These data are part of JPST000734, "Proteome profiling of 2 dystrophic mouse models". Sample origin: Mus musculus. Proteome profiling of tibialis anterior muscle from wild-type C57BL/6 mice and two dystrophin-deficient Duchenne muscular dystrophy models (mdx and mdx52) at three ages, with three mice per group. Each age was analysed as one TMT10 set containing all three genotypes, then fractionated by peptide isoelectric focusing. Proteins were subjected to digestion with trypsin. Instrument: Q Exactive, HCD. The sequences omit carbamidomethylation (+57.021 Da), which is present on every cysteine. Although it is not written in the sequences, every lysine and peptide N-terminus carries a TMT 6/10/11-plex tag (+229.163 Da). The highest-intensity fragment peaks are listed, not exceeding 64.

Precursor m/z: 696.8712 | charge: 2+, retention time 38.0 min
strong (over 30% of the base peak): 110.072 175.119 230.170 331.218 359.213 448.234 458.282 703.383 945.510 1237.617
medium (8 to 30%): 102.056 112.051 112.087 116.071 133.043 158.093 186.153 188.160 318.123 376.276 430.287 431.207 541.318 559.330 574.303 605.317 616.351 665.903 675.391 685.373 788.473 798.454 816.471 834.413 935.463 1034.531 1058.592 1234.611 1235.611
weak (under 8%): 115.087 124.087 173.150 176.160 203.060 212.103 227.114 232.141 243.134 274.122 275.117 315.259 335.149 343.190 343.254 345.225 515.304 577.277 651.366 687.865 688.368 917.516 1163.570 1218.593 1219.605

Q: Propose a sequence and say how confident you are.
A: EVTGSIQ[+0.9840]LCR
Confidence: 99%

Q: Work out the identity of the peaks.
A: 102.06 imm. E; 112.09 imm. R-NH3; 133.04 imm. C(cam); 158.09 y1-NH3; 175.12 y1; 230.17 intact tag; 243.13 int(IQ[+0.9840]); 274.12 int(LC); 318.12 y2-NH3; 331.22 a1; 335.15 y2; 359.21 b1; 430.29 a2; 431.21 y3-NH3; 448.23 y3; 458.28 b2; 541.32 b3-H2O; 559.33 b3; 577.28 y4; 616.35 b4; 675.39 a5; 685.37 b5-H2O; 687.87 precursor-H2O^2; 688.37 precursor-H2O^2 13C; 703.38 b5; 788.47 a6; 798.45 b6-H2O; 816.47 b6; 834.41 y7; 917.52 a7; 935.46 y8; 945.51 b7; 1034.53 y9; 1058.59 b8